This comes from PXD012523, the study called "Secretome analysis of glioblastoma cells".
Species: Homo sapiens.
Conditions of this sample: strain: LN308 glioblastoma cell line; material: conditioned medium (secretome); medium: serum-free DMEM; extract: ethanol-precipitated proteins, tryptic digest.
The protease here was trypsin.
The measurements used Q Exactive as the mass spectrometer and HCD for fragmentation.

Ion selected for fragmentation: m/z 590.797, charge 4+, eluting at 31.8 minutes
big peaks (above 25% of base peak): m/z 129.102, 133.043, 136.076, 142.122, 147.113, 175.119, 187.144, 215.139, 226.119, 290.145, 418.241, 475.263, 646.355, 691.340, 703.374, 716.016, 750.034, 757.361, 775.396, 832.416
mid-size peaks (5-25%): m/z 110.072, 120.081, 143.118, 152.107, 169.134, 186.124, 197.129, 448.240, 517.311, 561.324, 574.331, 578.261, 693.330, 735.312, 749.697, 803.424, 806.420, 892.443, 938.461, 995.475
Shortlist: {"LTGIKHELQANC[+57.0215]YEEVK[+57.0215]DR": "low, 40%", "LTGIKHELQANC[+57.0215]YEE[+57.0215]VKDR": "very low, 10%", "LTGIKH[+57.0215]ELQANC[+57.0215]YEEVKDR": "very low, 10%", "LTGIKHELQANC[+57.0215]YE[+57.0215]EVKDR": "very low, 5%"}
The doubt is over which residue is modified.
Observed mass: 2359.159 Da
Assignments (first sequence):
175.119,y1
290.145,y2
475.263,y3
574.331,y4
703.374,y5
832.416,y6
995.475,y7
578.261,y8 2+
716.016,y17 3+
749.697,y18 3+
215.139,b2
197.129,b2-H2O
187.144,a2
110.072,imm(H)
133.043,imm(C(cam))
136.076,imm(Y)
750.034,y18 3+ isotope